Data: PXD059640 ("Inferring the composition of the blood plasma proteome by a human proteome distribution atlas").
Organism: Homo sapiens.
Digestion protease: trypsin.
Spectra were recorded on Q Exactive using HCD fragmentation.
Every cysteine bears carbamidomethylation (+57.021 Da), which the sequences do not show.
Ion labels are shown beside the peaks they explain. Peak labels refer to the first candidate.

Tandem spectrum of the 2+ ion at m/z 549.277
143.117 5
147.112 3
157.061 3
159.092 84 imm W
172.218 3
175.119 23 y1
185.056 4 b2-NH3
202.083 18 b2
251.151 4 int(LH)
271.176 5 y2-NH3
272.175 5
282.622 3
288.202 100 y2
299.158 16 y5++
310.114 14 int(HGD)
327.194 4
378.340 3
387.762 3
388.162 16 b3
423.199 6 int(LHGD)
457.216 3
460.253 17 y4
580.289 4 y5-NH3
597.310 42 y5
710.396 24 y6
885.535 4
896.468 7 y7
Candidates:
#1 SNWLHGDLR (99%)
Molecular formula: C48H72N16O14
Calculated monoisotopic mass: 1096.5414 Da
Cleavages seen: 6 of 8
Protein's organism: Homo sapiens
Precursor neutral mass: 1096.539 Da
Cleavage: one end was not made by the enzyme
Residues whose order the peaks leave open: S1-N2, G6-D7